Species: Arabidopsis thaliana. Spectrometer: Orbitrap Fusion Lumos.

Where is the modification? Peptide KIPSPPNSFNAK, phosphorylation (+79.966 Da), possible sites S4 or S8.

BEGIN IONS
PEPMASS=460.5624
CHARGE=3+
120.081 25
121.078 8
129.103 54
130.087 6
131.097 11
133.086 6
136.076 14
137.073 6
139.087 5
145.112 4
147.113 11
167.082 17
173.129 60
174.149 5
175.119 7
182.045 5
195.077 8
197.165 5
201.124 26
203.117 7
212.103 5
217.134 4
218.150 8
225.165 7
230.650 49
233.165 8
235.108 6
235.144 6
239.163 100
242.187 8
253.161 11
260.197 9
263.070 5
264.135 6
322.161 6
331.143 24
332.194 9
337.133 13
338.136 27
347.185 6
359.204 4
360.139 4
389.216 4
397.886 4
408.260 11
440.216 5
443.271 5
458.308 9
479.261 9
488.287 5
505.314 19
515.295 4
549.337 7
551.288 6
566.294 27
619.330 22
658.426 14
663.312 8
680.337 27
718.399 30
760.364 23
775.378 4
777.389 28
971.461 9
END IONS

With the modification on S4 there is a fit to y5 at 566.294, y6 at 680.337 and y7 at 777.389; with it on S8 there is not. Site assignment: S4 (KIPS(+79.97)PPNSFNAK).

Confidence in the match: confident, 99%
Identified fragments: y1 147.113, y2 218.150, y3 332.194, y4 479.261, y5 566.294, y6 680.337, y7 777.389, b2 242.187, y1-H2O 129.103, y1-NH3 130.087, y2-NH3 201.124, y6-NH3 663.312, y7-NH3 760.364, b4-H3PO4 408.260, b5-H3PO4 505.314, b5-H3PO4²⁺ 253.161, immonium F 120.081